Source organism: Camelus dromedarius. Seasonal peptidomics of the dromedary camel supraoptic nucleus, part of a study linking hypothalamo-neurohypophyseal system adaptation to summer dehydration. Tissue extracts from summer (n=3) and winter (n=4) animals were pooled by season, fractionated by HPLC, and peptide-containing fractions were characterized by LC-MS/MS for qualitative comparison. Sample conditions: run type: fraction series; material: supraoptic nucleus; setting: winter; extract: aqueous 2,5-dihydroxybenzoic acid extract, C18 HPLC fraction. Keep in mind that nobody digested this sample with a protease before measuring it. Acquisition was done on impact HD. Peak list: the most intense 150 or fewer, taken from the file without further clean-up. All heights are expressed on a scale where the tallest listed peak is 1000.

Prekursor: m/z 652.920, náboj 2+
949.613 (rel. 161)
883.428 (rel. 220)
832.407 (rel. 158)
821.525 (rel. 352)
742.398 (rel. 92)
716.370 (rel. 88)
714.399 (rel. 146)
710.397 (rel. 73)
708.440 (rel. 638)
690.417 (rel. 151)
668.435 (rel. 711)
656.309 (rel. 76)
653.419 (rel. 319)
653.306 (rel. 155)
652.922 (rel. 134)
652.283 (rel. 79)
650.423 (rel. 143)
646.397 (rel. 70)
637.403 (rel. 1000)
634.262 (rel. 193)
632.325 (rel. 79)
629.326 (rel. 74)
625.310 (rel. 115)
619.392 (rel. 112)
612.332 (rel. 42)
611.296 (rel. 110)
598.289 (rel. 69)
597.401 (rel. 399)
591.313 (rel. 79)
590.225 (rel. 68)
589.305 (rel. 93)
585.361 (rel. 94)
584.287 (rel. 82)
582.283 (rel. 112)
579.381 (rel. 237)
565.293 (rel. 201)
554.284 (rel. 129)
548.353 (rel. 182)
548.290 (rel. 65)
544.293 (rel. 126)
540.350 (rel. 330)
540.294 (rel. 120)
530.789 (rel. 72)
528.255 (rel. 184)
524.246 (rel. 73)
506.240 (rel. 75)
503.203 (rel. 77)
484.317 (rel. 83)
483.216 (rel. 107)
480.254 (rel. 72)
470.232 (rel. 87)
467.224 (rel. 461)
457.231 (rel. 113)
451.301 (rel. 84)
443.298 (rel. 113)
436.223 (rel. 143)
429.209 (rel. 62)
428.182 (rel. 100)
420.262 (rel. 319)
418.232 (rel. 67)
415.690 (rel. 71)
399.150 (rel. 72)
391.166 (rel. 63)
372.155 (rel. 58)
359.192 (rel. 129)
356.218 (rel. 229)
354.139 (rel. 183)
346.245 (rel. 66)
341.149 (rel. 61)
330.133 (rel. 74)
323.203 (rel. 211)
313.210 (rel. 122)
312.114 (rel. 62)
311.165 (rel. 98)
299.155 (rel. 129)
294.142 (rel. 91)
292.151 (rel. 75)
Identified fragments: y_6 637.403, b_6 668.435, y_7 708.440, b_5 597.401, y_8 821.525, y_5 540.350, int PPPK 420.262, b_5-H2O 579.381, b_3 356.218, int PPPKK 548.353, y_9 949.613, b_6-H2O 650.423, parent 2+ 652.922, y_4 443.298, int PPKK 451.301, b_4 484.317, y_3 346.245
Assignment: EIIKLAPPPKKA
Confidence: firm
Mods: none
Monoisotopic mass: 1303.8228 Da
Bonds covered: 7 of 11
From protein: Astrocytic phosphoprotein PEA-15 (Cadr_000024562, A0A5N4CP08)
Organism: Camelus dromedarius
Observed mass: 1303.825 Da